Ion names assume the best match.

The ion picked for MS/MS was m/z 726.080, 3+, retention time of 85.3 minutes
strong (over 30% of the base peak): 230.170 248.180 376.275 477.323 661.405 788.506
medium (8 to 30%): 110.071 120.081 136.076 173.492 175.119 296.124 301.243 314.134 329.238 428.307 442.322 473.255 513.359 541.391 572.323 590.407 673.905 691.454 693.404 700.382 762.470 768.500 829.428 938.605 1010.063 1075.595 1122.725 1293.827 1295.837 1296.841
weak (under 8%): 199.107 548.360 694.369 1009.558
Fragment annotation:
376.275	y1+ +K[+229.1629]
477.323	y2+ +T
590.407	y3+ +I
691.454	y4+ +T
788.506	y5+ +P
762.470	b5+
1075.595	b8+ +PSE
296.124	int PSE-H2O
314.134	int PSE
120.081	F immonium
230.170	cleaved tag
Best candidate: FGLSK[+229.1629]PSEPSEPTITK[+229.1629]
P(correct): 0.90
Could also be: none close
Modified residues: a TMT 6/10/11-plex tag on K5 and a TMT 6/10/11-plex tag on K16 | Elemental formula: C93[13C]8H164N20[15N]2O30 | Calculated monoisotopic mass: 2175.2193 Da | Share of listed intensity explained: 41% | Cleavages seen: 7 of 15 | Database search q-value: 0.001 | Observed mass: 2175.218 Da | Stretches of unproven order: F1-K5, P6-E8, P9-E11

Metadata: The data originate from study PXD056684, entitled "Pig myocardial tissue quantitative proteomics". Sample from Sus scrofa domesticus. Experimental condition: strain: Large White; material: myocardial tissue. The digestion used trypsin. The instrument in this experiment was Orbitrap Fusion; ions were fragmented by HCD.